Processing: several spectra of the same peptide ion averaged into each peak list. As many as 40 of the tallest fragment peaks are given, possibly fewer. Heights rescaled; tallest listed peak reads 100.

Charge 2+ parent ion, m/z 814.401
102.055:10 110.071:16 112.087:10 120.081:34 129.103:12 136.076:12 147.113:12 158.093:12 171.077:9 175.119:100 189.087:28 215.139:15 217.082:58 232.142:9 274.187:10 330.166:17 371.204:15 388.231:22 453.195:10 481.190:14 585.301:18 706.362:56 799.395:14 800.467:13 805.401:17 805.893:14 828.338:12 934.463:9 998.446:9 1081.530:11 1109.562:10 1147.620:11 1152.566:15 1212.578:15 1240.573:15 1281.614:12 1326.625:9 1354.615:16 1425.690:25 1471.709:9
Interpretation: SELEAFEVALENVR with a sodium ion in place of a proton (+21.982 Da); the site is not settled
Probability correct: 0.99
Close rivals: none in contention
Species: Escherichia coli
Annotation:
102.055 10 Imm-E
110.071 16 unassigned
112.087 10 Imm-R-NH3
120.081 34 Imm-F
129.103 12 unassigned
136.076 12 unassigned
147.113 12 unassigned
158.093 12 y1-NH3
171.077 9 unassigned
175.119 100 y1
189.087 28 a2
215.139 15 unassigned
217.082 58 b2
232.142 9 unassigned
274.187 10 y2
330.166 17 b3
371.204 15 y3-NH3
388.231 22 y3
453.195 10 a4
481.190 14 b4
585.301 18 unassigned
706.362 56 y12++
799.395 14 unassigned
800.467 13 y7
805.401 17 p-H2O++
805.893 14 p-NH3++
828.338 12 b7
934.463 9 unassigned
998.446 9 b9
1081.530 11 unassigned
1109.562 10 unassigned
1147.620 11 y10
1152.566 15 unassigned
1212.578 15 a11
1240.573 15 b11
1281.614 12 y11-NH3
1326.625 9 a12
1354.615 16 b12
1425.690 25 unassigned
1471.709 9 unassigned

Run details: Species: Escherichia coli. The fragments were produced by HCD.